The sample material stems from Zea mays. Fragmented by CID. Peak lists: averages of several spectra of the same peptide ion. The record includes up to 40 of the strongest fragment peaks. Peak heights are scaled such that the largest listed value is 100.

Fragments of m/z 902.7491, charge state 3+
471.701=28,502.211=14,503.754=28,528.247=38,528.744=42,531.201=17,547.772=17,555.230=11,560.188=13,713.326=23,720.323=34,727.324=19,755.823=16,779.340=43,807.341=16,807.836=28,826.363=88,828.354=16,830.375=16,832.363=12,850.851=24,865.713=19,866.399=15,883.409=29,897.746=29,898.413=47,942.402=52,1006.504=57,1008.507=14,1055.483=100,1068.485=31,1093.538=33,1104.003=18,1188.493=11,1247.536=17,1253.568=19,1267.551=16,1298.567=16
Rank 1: RIC(cam)DAYYLPDWC(cam)SPSDYVNIAK (confidence 0.90)
Mods: carbamidomethylation on C3 and carbamidomethylation on C12
Chemical formula: C121H176N30O37S2
Matched intensity: 65%
Cleavages seen: 8 of 21
Stretches of unproven order: R1-Y6, P9-D10, P14-N19, I20-K22
Identified fragments:
mz,ion
471.701,b7++
503.754,y9++
528.247,b8++
528.744,b8++ 13C
531.201,WC(cam)SP internal
720.323,y12++
727.324,b11++
779.340,b6+
807.341,b12++
807.836,b12++ 13C
826.363,y14++
850.851,b13++
942.402,b7+
1006.504,y9+
1055.483,b8+
1093.538,y10+
1188.493,b19++
1253.568,y11+
1267.551,b10+